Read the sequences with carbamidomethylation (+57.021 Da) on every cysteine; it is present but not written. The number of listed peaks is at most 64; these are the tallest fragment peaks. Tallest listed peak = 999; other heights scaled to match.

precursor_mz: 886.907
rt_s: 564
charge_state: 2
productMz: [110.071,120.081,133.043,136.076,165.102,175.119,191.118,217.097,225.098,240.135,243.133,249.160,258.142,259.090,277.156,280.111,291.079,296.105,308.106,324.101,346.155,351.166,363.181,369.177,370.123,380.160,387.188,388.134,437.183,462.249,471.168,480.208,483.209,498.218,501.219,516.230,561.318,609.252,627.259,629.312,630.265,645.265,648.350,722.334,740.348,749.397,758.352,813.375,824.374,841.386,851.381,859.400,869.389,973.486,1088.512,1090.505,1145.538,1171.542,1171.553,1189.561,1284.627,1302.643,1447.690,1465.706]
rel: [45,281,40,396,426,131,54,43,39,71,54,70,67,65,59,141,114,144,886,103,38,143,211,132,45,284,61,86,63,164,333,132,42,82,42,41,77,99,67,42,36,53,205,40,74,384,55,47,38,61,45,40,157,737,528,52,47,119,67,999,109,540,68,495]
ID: FCYLTDSHTSVVGMR [0.99]
Modifications: only the fixed ones; Chemical formula: C76H117N21O24S2; Monoisotopic mass: 1771.8022 Da; Cleavages seen: 12 of 14; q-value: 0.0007; Observed mass: 1771.799 Da
Fragment assignments: {"imm H": 110.071, "imm F": 120.081, "imm C(cam)": 133.043, "imm Y": 136.076, "y1": 175.119, "internal SH": 225.098, "internal YL-CO": 249.160, "internal YL": 277.156, "a2": 280.111, "internal CY-CO": 296.105, "b2": 308.106, "internal CY": 324.101, "y3-NH3": 346.155, "y3": 363.181, "internal CYL": 437.183, "y4": 462.249, "b3": 471.168, "y5": 561.318, "y6": 648.350, "y7": 749.397, "y14++": 813.375, "y9": 973.486, "y10": 1088.512, "y11-H2O": 1171.553, "y11": 1189.561, "y12-H2O": 1284.627, "y12": 1302.643, "y13-H2O": 1447.690, "y13": 1465.706}

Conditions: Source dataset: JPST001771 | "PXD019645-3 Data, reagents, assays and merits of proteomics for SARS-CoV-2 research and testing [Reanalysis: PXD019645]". Experimental condition: material: cells. The proteins had been digested by trypsin. The peptides were measured on Orbitrap Fusion Lumos.